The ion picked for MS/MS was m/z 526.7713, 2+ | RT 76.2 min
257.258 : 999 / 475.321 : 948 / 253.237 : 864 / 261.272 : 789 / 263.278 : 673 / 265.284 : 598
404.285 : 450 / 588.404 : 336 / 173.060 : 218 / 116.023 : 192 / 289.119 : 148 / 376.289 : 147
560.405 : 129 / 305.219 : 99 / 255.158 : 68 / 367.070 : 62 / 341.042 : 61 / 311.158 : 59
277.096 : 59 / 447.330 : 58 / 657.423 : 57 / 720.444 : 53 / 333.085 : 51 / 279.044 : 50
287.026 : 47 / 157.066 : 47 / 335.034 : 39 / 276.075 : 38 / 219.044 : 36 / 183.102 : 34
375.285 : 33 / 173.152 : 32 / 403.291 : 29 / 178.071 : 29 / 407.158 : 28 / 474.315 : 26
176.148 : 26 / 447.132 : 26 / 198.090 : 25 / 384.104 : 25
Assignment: (tmtpro)-VALC(cam)DGN (possible, 55%)
What each peak is: [(475.321, "b(2)"), (404.285, "b(1)"), (588.404, "b(3)"), (376.289, "a(1)"), (560.405, "a(3)"), (447.330, "a(2)"), (333.085, "internal-C(cam)DG"), (447.132, "y(4)-H2O")]

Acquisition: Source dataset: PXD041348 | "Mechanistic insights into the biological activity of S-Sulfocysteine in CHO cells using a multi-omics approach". Organism of origin: Cricetulus griseus. Sample details: run type: fraction series; strain: CHO-K1 GS; material: cells; extract: tryptic peptides, high pH reversed-phase fraction; fraction: fraction 1. The proteins underwent trypsin digestion. Tandem mass spectra were obtained on timsTOF Pro.